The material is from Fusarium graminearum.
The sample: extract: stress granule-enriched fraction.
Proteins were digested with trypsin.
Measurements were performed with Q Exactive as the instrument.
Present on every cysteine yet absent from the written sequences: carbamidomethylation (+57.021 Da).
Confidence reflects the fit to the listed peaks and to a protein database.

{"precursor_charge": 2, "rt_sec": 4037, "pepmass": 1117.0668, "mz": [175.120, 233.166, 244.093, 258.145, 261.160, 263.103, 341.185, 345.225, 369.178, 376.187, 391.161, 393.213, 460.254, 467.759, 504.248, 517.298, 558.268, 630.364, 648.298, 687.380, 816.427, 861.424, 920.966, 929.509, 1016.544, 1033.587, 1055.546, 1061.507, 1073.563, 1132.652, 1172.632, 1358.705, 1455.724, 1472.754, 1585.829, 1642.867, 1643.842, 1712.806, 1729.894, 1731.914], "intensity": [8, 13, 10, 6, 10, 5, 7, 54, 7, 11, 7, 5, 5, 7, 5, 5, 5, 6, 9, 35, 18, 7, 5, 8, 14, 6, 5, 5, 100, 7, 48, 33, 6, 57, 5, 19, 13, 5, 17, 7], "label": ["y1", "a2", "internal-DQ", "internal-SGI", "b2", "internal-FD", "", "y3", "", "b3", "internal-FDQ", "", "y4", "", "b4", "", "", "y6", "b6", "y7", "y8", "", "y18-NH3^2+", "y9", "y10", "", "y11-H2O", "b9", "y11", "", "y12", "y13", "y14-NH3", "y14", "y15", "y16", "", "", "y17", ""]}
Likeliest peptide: IFDQSGINWVGSIEGGLDGLR
Conf.: secure
Mods: none
Chemical formula: C99H153N27O32
Mass error: +0.7 ppm
Explained intensity: 87%
Bonds covered: 17 of 20
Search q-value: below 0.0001
Protein: Ribosomal protein YmL11, mitochondrial (FUG_LOCUS55406, A0A2H3FNG9)
Residues: 265-285
Taxon: Gibberella zeae
Precursor neutral mass: 2232.119 Da
Order taken from the database: I1-F2, G16-L17, G19-L20